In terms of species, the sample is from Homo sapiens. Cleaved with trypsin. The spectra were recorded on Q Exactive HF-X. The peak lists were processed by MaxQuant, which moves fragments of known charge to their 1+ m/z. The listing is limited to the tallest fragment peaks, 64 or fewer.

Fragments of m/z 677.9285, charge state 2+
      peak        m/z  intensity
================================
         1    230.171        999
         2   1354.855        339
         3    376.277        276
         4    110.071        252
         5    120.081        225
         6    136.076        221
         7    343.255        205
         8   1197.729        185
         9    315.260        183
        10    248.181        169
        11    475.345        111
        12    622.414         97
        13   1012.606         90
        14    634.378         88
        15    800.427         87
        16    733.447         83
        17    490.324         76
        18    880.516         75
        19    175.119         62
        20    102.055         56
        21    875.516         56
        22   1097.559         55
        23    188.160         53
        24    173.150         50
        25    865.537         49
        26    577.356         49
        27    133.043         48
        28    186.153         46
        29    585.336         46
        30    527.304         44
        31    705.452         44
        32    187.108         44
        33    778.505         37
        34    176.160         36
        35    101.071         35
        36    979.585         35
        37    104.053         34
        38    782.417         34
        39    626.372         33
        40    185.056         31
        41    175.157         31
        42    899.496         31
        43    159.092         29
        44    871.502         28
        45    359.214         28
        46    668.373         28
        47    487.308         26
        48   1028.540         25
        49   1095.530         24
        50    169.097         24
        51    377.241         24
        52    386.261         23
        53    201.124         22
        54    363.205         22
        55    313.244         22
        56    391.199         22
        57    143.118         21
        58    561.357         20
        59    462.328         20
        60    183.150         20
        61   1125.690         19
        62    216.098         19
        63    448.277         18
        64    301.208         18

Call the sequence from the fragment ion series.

From precursor m/z 677.9285 and charge 2+, the neutral mass comes to 1353.842 Da.

y ladder from the C-terminus, baseline water + proton = 19.018:
y1 376.277: +357.259 = K(+229.16)
y2 475.345: +99.068 = V
y3 622.414: +147.069 = F
y(n) 778.505: +156.091 = possibly R, or G + V (order not shown)
y(n) 865.537: +87.032 = S
y(n) 1012.606: +147.069 = F
MH+ exceeds the last y ion by 342.24, corresponding to L/I with the terminal +229.16

b-ion ladder, read starting at the N-terminus, from a single proton (1.007):
b1 343.255: +342.248 = L/I with the terminal +229.16
b2 490.324: +147.069 = F
b3 577.356: +87.032 = S
b4 634.378: +57.022 = G
b5 733.447: +99.069 = V
b6 880.516: +147.069 = F
b7 979.585: +99.069 = V
Delta (MH+ - H2O - last b): 357.25 = K(+229.16)

Result: (+229.16)-IFSGVFVK(+229.16), 1353.843 Da (calculated). The mass differences alone cannot distinguish L from I.

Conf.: 99%
Identified fragments:
imm F	120.08
whole tag	230.17
a1	315.26
b1	343.26
y1	376.28
FSGV internal	391.20
a2	462.33
y2	475.35
b2	490.32
b3	577.36
y3	622.41
b4	634.38
a5	705.45
b5	733.45
y5	778.51
y6	865.54
b6	880.52
b7	979.59
y7	1012.61
parent	1354.86